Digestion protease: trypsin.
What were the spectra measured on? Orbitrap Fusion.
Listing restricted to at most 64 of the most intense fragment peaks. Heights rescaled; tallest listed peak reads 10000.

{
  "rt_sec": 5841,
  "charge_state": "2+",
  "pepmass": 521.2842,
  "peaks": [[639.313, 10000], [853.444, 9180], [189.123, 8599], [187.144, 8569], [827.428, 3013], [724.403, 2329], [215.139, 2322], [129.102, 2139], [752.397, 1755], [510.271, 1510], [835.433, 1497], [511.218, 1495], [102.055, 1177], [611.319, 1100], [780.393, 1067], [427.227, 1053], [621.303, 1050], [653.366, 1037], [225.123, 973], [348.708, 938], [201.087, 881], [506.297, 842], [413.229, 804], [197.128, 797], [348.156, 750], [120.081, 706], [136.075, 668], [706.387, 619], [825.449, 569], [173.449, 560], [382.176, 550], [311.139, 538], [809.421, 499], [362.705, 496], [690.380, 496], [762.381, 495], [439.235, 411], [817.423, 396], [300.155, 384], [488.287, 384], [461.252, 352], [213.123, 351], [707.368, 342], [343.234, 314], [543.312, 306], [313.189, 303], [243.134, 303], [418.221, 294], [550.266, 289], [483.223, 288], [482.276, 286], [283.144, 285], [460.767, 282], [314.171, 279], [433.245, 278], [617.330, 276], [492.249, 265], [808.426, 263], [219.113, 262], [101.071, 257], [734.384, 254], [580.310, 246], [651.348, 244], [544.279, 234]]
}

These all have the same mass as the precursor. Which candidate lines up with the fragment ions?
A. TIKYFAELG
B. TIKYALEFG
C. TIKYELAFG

A, i.e. TIKYFAELG. Ion types: b and y; matched: 10 for A, 4 for B and 4 for C.

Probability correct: 99%
Interpreted peaks: 102.06 = imm. E; 120.08 = imm. F; 136.08 = imm. Y; 187.14 = a2; 189.12 = y2; 197.13 = b2-H2O; 201.09 = internal-AE; 215.14 = b2; 219.11 = internal-FA; 225.12 = internal-EL-H2O; 243.13 = internal-EL; 283.14 = internal-YF-CO; 300.16 = y3-H2O; 311.14 = internal-YF; 314.17 = internal-AEL; 343.23 = b3; 348.16 = internal-FAE; 362.71 = b6(2+); 382.18 = internal-YFA; 418.22 = b7-H2O(2+); 427.23 = b7(2+); 439.24 = internal-KYF; 488.29 = b4-H2O; 506.30 = b4; 510.27 = internal-KYFA; 511.22 = internal-YFAE; 653.37 = b5; 706.39 = b6-H2O; 724.40 = b6; 809.42 = y7-H2O; 825.45 = a7; 827.43 = y7; 835.43 = b7-H2O; 853.44 = b7